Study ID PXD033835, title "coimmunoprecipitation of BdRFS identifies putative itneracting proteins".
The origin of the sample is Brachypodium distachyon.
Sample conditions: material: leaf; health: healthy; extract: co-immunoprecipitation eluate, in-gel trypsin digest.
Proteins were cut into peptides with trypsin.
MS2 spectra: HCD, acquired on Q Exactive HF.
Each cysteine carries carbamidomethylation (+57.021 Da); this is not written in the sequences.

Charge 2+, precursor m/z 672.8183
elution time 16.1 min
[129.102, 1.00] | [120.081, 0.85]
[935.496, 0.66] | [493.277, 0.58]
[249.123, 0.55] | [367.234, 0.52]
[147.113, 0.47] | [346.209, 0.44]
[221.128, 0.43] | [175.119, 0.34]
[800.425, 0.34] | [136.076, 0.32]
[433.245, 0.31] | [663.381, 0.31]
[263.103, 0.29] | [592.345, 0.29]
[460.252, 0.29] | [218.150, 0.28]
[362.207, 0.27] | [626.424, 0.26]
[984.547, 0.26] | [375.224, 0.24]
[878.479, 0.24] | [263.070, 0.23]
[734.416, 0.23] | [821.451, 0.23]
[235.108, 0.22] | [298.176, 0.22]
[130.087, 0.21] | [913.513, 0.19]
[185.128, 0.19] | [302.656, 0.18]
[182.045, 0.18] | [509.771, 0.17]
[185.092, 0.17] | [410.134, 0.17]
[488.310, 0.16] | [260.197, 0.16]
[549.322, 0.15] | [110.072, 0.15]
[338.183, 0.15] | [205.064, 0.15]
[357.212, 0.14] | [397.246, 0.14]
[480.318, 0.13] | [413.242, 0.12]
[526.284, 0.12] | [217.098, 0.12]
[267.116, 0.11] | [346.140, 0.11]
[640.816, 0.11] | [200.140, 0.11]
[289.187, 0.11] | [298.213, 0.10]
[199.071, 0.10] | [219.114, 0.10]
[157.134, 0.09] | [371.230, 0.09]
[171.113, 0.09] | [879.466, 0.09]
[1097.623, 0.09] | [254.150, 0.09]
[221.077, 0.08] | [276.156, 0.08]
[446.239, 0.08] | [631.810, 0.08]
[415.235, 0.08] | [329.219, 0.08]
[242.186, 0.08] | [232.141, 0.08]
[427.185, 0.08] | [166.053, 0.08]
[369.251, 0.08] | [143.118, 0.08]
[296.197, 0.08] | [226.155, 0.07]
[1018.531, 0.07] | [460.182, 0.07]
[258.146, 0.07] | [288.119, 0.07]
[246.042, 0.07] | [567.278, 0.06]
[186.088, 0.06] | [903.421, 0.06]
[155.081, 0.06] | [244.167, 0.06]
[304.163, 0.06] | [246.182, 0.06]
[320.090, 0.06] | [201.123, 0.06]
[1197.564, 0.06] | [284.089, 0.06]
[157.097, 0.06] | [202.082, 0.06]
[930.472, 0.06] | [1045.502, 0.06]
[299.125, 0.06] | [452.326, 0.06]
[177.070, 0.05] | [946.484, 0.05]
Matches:
  FDM(ox)GGSAAVFGAAK: 0.99
Molecular formula: C59H89N15O19S | Calculated monoisotopic mass: 1343.6180 Da | Share of listed intensity explained: 41% | Protein: Cytosol aminopeptidase domain-containing protein (LOC112272028, I1IDF4) | Location: 387-400 | Organism: Brachypodium distachyon | Order not shown by the fragments: none
Marked peaks: immonium F at 120.081 | y1-H2O at 129.102 | y1-NH3 at 130.087 | y1 at 147.113 | y2-H2O at 200.140 | y2-NH3 at 201.123 | internal GGS at 202.082 | y2 at 218.150 | a2 at 235.108 | b2 at 263.103 | y3 at 289.187 | internal DM(ox)G at 320.090 | b3-CH4SO at 346.140 | y4 at 346.209 | b3 at 410.134 | b5-CH4SO at 460.182 | y5 at 493.277 | y6 at 592.345 | p-CH4SO^2+ at 640.816 | y7 at 663.381 | y8 at 734.416 | y9 at 821.451 | y10 at 878.479 | y11 at 935.496 | y12-CH4SO at 1018.531 | y13 at 1197.564